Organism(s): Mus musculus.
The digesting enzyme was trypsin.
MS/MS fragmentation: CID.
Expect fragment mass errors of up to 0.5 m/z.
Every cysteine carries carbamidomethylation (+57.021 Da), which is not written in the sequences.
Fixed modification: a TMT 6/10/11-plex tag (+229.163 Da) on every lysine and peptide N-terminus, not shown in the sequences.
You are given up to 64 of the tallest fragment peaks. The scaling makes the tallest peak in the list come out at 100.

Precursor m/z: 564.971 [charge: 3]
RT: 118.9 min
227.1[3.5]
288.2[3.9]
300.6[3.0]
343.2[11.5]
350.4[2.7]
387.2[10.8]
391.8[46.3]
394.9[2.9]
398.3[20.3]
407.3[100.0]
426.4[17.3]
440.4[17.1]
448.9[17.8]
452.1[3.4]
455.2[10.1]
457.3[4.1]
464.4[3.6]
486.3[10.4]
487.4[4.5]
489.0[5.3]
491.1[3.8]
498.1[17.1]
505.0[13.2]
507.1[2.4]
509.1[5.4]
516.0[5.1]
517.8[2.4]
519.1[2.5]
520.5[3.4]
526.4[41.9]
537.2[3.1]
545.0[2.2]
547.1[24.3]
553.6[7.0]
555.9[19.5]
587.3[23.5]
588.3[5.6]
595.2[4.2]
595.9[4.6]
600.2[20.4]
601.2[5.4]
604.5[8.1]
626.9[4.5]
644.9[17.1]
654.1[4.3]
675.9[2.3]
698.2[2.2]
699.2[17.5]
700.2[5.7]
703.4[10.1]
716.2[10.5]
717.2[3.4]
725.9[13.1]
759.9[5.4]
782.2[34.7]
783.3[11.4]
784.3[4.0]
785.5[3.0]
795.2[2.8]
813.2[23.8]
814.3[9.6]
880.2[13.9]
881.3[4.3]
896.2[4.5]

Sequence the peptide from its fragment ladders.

The precursor is at m/z 564.971, its charge is 3+, and its neutral mass is 1691.891 Da.

From a start of water plus a proton (19.018), the y ions read from the C-terminal end:
y2 288.2: +269.2 = a mass that would fit L/I + R
y3 387.2: +99.0 = V
y4 486.3: +99.1 = V
y5 587.3: +101.0 = T
y6 716.2: +128.9 = E
y7 813.2: +97.0 = P
From: last y ion; to: whole peptide (MH+); difference: 879.7 = an open gap

Here is the b series, read from the N-terminus and starting from a proton (1.007):
b1 343.2: +342.2 = L/I with the terminal +229.16
b3 600.2: +257.0 = a mass that would fit A + W, or C(+57.02) + P, or E + Q, or R + T
b4 699.2: +99.0 = V
b(n) 880.2: +181.0 = an open gap

Reading, N- to C-terminus: L{257.0}V{181.0}PETVV{269.2} (unresolved stretches are given as masses). L = Leu or Ile.

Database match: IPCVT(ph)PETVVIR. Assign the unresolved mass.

PC(cam) accounts for the 257.0 gap (calc. 257.083).
T(ph) accounts for the 181.0 gap (calc. 181.014).
IR accounts for the 269.2 gap (calc. 269.185).
Whole peptide: calculated 1691.888 Da, measured 1691.891.

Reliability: secure
Peak assignments:
| m/z | ion |
|---|---|
| 288.2 | y2 |
| 343.2 | b1 |
| 387.2 | y3 |
| 391.8 | b5-H3PO4^2+ |
| 407.3 | y7^2+ |
| 440.4 | b6-H3PO4^2+ or b2 |
| 448.9 | y8-H3PO4^2+ |
| 486.3 | y4 |
| 487.4 | y4 isotope |
| 498.1 | y8^2+ or y9-H3PO4^2+ |
| 505.0 | b7-H3PO4^2+ |
| 547.1 | y9^2+ |
| 587.3 | y5 |
| 588.3 | y5 isotope |
| 600.2 | b3 |
| 601.2 | b3 isotope |
| 604.5 | b8^2+ or b9-H3PO4^2+ |
| 644.9 | b9-H2O^2+ |
| 675.9 | y11^2+ |
| 699.2 | b4 |
| 700.2 | b4 isotope |
| 703.4 | b10^2+ |
| 716.2 | y6 |
| 717.2 | y6 isotope |
| 759.9 | b11^2+ |
| 782.2 | b5-H3PO4 |
| 783.3 | b5-H3PO4 isotope |
| 813.2 | y7 |
| 814.3 | y7 isotope |
| 880.2 | b5 |
| 881.3 | b5 isotope |